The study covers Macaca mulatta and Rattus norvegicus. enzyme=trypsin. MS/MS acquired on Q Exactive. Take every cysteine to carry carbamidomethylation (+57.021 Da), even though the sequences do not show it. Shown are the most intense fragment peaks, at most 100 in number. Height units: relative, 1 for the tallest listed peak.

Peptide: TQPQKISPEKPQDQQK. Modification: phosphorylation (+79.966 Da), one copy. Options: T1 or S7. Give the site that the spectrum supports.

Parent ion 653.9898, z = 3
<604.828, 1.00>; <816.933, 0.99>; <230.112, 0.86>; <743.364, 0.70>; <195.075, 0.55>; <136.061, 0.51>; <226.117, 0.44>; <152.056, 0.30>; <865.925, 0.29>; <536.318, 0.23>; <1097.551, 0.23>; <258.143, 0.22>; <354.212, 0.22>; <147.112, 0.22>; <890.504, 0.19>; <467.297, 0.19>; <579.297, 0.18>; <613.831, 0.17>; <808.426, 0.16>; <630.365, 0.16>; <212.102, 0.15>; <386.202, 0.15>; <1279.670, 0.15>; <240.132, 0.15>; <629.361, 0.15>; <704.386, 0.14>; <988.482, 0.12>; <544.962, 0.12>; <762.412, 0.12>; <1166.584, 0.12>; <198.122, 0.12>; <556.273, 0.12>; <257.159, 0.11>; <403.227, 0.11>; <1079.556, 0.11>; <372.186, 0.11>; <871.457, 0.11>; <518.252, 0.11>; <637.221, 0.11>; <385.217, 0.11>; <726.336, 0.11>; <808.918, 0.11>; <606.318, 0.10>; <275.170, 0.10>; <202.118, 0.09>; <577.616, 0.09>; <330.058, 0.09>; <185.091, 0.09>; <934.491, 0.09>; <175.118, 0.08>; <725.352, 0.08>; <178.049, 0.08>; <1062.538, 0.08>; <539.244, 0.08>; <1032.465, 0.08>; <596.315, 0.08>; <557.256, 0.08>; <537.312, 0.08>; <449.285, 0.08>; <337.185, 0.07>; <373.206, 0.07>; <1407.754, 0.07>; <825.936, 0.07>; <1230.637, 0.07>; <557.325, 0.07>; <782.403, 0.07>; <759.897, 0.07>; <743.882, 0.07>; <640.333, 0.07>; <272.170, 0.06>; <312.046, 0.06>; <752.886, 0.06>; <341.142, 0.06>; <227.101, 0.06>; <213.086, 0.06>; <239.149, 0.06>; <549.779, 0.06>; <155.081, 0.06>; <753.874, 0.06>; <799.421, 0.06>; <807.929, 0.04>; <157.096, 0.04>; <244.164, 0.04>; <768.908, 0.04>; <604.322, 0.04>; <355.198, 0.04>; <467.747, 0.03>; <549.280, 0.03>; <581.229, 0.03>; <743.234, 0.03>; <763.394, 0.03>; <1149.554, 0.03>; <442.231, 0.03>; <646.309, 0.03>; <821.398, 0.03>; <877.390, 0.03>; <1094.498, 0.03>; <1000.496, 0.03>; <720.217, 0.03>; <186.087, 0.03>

The site that agrees with b2 at 230.112 and y14++ at 865.925 is S7 and not T1. So it is S7: TQPQKIS(+79.97)PEKPQDQQK.

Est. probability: 0.99
Assignments: y1 147.11 | y2 275.17 | y3 403.23 | y3++ 202.12 | y4 518.25 | y5 646.31 | y6 743.36 | y6++ 372.19 | y7 871.46 | y8 1000.50 | y9 1097.55 | y9++ 549.28 | y14++ 865.93 | y14+++ 577.62 | b2 230.11 | y2-H2O 257.16 | y2-NH3 258.14 | y3-H2O 385.22 | y3-NH3 386.20 | y6-H2O 725.35 | y6-NH3 726.34 | y11-H3PO4++ 640.33 | y12-H3PO4 1407.75 | y14-H3PO4++ 816.93 | b2-H2O 212.10 | b2-NH3 213.09 | int(PEK-H2O) 337.19 | int(PQD) 341.14 | int(PQK) 354.21 | int(PEK) 355.20 | int(PQKI) 467.30